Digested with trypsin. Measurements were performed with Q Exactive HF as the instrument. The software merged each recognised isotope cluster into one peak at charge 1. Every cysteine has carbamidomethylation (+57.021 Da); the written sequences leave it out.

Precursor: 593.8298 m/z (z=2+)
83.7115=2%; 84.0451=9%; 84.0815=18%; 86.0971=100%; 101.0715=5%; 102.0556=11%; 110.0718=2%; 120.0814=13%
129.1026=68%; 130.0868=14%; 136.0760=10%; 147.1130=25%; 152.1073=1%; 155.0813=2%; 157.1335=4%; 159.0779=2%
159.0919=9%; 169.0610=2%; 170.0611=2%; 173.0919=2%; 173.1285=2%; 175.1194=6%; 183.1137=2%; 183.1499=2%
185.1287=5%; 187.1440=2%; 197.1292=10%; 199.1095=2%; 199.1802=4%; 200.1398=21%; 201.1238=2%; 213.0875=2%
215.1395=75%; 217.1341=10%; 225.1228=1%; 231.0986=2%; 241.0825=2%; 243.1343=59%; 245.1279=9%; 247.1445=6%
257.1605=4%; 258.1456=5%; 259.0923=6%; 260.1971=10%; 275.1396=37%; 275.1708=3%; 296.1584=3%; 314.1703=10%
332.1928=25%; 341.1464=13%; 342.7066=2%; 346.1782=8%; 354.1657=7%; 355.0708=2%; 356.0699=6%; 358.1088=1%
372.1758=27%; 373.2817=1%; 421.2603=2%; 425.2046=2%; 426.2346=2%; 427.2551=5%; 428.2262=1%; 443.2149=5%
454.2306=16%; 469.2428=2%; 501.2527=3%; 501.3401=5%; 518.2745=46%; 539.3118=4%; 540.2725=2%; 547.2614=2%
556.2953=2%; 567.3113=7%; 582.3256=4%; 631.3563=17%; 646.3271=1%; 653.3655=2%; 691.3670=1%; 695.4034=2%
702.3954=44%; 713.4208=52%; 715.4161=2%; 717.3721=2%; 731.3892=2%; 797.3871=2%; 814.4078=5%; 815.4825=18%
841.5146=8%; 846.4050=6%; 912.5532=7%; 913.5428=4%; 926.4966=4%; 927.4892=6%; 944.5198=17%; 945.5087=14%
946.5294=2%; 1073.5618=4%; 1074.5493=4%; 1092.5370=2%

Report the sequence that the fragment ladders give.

Precursor record: m/z 593.8298 | charge 2+ | neutral mass 1185.645 Da.

From a start of water plus a proton (19.018), the y ions read from the C-terminal end:
y1 147.1130: +128.0952 = K
y2 275.1708: +128.0578 = Q
y3 332.1928: +57.0220 = G
y4 518.2745: +186.0817 = W
y5 631.3563: +113.0818 = L/I
y6 702.3954: +71.0391 = A
y7 815.4825: +113.0871 = L/I
y8 944.5198: +129.0373 = E
y9 1073.5618: +129.0420 = E
Delta mass, final y ion to intact peptide (MH+): 113.09 = L/I

b ladder from the N-terminus, baseline proton = 1.007:
b2 243.1343: +242.1270 = a gap consistent with E + L/I, or K + N
b3 372.1758: +129.0415 = E
b5 556.2953: +184.1195 = a gap consistent with A + L/I

The peptide LEEIAIWGQK is the match, with a theoretical mass of 1185.639 Da. The steps do not tell L from I, so the letters chosen there are not shown by the ladders.

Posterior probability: 0.99
Annotated peaks: y1 147.11, y2 275.17, y3 332.19, y4 518.27, y5 631.36, y6 702.40, y7 815.48, y8 944.52, y9 1073.56, b2 243.13, b3 372.18, b5 556.30, y1-H2O 129.10, y1-NH3 130.09, y2-H2O 257.16, y2-NH3 258.15, y8-NH3 927.49, b2-H2O 225.12, b3-H2O 354.17, a2 215.14, IA-CO internal 157.13, IA internal 185.13, EE-CO internal 231.10, EE-H2O internal 241.08, EE internal 259.09, EIA-H2O internal 296.16, EIA internal 314.17, EIAI internal 427.26, AIWG internal 428.23, EEIA internal 443.21, imm. E-H2O 84.05, imm. K-NH3 84.08, imm. L/I 86.10, imm. Q 101.07, imm. E 102.06, imm. W 159.09